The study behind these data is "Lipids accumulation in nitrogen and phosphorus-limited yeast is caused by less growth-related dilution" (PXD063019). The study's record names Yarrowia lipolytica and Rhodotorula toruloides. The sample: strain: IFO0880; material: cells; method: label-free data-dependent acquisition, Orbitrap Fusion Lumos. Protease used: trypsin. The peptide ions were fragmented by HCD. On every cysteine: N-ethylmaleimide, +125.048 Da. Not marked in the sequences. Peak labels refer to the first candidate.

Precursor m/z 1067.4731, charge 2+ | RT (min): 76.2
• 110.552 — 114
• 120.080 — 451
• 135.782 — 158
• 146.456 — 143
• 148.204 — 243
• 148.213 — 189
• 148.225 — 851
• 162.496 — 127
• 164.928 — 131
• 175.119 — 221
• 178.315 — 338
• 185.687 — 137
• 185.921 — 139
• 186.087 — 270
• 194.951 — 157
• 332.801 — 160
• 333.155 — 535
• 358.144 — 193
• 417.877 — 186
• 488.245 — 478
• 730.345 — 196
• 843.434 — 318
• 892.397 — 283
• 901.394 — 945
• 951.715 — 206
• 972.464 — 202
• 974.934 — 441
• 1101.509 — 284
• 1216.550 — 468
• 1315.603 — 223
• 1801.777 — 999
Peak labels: 175.119 y1 +R, 488.245 y4 +PTD, 730.345 y6 +QN, 843.434 y7 +L, 972.464 y8 +E, 1101.509 y9 +E, 1216.550 y10 +D, 1315.603 y11 +V, 1801.777 y15, 901.394 y15^2, 974.934 y16^2 +F, 186.087 b2 +NA, 333.155 b3 +F, 892.397 y15-H2O^2, 358.144 internal PME, 120.080 imm F
Best hit: NAFPMEEVDEELQNPTDR
Match confidence: firm, 99%
PTMs: none
Chemical formula: C89H136N24O35S
Calculated monoisotopic mass: 2132.9321 Da
Mass error: -0.2 ppm
Matched intensity: 66%
Cleavages seen: 10 of 17
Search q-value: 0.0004